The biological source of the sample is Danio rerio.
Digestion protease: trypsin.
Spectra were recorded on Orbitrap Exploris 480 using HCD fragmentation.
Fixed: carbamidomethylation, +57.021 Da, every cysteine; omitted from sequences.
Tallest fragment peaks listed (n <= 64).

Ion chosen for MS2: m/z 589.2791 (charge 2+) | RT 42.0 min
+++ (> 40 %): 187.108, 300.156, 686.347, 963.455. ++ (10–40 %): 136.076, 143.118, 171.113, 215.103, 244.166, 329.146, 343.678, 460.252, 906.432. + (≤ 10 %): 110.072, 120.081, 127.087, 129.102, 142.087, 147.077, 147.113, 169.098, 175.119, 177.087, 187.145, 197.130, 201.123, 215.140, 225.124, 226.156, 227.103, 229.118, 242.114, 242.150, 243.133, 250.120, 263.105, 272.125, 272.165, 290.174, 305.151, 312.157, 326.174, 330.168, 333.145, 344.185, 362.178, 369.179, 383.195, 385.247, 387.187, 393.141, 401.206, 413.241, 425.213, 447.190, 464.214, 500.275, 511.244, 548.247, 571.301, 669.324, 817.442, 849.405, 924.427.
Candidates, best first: {"DVGGYPEGVER": "high, 99%"}
Calculated mass: 1176.5411 Da | Precursor mass error: +2.1 ppm | Intensity explained: 59% | Backbone bonds with an ion: 6 of 10 | From protein: Xaa-Pro dipeptidase (pepd, Q7SXT5) | Residues: 379-389 | Protein's organism: Danio rerio | Order not shown by the fragments: D1-V2, P6-E7, G8-E10
Annotated peaks:
y6 686.347
y9 963.455
a2 187.108
imm(Y) 136.076
y6 2+ 343.678
b2 215.103
y4 460.252
b4 329.146
y8 906.432
y7 849.405
y1 175.119
int(VE-CO) 201.123
y6-NH3 669.324
b3 272.125
int(VE) 229.118
int(PE) 227.103
int(PEGV) 383.195
y7 2+ 425.213
int(GYPE) 447.190